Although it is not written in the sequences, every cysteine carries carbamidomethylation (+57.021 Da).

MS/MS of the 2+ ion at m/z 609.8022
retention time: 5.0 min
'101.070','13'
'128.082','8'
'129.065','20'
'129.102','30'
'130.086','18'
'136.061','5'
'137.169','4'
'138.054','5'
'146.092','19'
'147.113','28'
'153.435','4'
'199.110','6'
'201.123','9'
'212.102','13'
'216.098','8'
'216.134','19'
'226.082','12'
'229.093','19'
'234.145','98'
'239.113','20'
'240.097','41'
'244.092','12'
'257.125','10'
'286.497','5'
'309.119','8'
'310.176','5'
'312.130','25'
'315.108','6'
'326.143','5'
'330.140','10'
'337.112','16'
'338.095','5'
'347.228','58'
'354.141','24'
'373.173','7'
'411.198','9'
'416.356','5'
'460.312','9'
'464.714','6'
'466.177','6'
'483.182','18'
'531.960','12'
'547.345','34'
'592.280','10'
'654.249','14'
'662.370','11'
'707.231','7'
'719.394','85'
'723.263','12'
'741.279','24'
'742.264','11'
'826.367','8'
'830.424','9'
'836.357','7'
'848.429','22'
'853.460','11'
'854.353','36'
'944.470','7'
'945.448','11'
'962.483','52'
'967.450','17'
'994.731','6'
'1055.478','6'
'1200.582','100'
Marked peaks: 147.113: y1, 234.145: y2, 347.228: y3, 460.312: y4, 547.345: y5, 662.370: y6, 719.394: y7, 848.429: y8, 962.483: y9, 257.125: b2, 129.102: y1-18, 130.086: y1-17, 216.134: y2-18, 830.424: y8-18, 944.470: y9-18, 945.448: y9-17, 239.113: b2-18, 240.097: b2-17, 354.141: b3-17, 483.182: b4-17, 654.249: b6-18, 741.279: b7-18, 742.264: b7-17, 967.450: b9-18, 101.070: a1, 201.123: int. SI, 216.098: int. NE-28, 226.082: int. NE-18, 244.092: int. NE, 373.173: int. GDSI
Putative peptide: QQNEGDSIISK
Confidence in the match: very strong
Modifications: none | Chemical formula: C49H83N15O21 | Calculated mass: 1217.5888 Da | Precursor mass error: +0.9 ppm | Intensity explained: 63% | Bond coverage: 9 of 10 | Measured neutral mass: 1217.590 Da | Residues the ladder does not order: none

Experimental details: Proteolytic enzyme: trypsin. Spectra from Orbitrap Fusion Lumos.